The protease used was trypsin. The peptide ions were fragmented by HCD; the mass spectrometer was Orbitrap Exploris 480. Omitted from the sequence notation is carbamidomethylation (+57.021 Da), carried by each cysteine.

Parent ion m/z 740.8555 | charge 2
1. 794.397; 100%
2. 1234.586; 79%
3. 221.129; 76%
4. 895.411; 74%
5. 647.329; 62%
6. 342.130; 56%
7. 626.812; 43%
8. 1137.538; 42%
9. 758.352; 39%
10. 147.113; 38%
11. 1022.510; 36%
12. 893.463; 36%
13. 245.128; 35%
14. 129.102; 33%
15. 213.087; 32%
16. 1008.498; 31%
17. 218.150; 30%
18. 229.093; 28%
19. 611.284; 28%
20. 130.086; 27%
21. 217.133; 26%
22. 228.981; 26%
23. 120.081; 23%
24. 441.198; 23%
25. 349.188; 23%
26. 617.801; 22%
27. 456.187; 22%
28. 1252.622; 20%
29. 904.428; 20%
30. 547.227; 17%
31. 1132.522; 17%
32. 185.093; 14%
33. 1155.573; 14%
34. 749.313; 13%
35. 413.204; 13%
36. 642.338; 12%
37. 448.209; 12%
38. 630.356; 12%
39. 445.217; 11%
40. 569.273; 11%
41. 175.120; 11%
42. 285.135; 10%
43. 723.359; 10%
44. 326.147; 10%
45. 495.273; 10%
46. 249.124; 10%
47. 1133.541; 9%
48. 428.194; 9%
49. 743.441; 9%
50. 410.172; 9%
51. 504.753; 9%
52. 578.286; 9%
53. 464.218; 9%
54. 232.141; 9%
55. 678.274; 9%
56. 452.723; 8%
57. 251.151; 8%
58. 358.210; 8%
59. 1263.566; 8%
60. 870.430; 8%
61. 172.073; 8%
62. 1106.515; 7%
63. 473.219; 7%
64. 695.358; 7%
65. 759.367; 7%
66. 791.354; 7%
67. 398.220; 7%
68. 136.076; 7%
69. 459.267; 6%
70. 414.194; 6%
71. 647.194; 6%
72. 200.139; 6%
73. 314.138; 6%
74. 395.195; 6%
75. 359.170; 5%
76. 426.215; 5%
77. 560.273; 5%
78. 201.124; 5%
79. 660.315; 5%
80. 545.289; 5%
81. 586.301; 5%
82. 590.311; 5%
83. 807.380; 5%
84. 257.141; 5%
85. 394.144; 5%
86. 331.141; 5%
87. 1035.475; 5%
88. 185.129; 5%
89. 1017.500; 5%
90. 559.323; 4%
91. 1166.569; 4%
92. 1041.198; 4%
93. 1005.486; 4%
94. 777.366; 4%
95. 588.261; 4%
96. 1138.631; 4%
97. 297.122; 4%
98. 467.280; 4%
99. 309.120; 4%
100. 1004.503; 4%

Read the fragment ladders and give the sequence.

The precursor sits at m/z 740.8555 with charge 2+, so the neutral mass is 1479.696 Da.

y series, C-terminal residue first, counted from water plus a proton (19.018):
y1 147.113: +128.095 = K
y2 218.150: +71.037 = A
y3 349.188: +131.038 = M
y4 464.218: +115.030 = D
y5 611.284: +147.066 = F
y6 758.352: +147.068 = F
y7 895.411: +137.059 = H
y8 1008.498: +113.087 = L/I
y9 1155.573: +147.075 = F
y10 1252.622: +97.049 = P
Mass difference, last y ion to MH+: 228.08 = a gap that may be M + P, or N + N (this step gives no order)

b series (read from the N-terminus; start 1.007, a proton):
b 229.093: +228.086 = a gap that may be M + P, or N + N (this step gives no order)
b 326.147: +97.054 = P
b 473.219: +147.072 = F
b 586.301: +113.082 = L/I
b 723.359: +137.058 = H
b 870.430: +147.071 = F
b 1017.500: +147.070 = F
b 1132.522: +115.022 = D
b 1263.566: +131.044 = M
Taking water and the last b ion from MH+ leaves 199.13 = a gap that may be A + K (this step gives no order)

That gives <gap 228.086>PFLHFFDMAK; these steps do not settle the rest. Mass does not tell L from I, so L stands for either.

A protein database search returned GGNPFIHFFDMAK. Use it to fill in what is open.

The gap of 228.086 is GGN, calculated 228.086.
Whole peptide: calculated 1479.697 Da, measured 1479.696.

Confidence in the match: very strong
What each peak is: imm. F 120.081; y1-H2O 129.102; y1-NH3 130.086; y1 147.113; internal GN 172.073; y2-H2O 200.139; y2-NH3 201.124; internal PF-CO 217.133; y2 218.150; b3 229.093; internal PF 245.128; internal IH 251.151; internal HF-CO 257.141; internal HF 285.135; b4-NH3 309.120; b4 326.147; y3 349.188; internal PFI 358.210; internal NPF 359.170; internal FDM 394.144; internal FIH 398.220; internal FFD 410.172; a5 445.217; y7++ 448.209; b5-NH3 456.187; y4 464.218; b5 473.219; internal PFIH 495.273; y8++ 504.753; internal FIHF 545.289; internal HFFD 547.227; b6-NH3 569.273; y9++ 578.286; b6 586.301; y5 611.284; y10-H2O++ 617.801; y10++ 626.812; internal PFIHF 642.338; b7 723.359; y6 758.352; b8 870.430; y7 895.411; y8 1008.498; b9 1017.500; b10 1132.522; y9 1155.573; y10 1252.622; b11 1263.566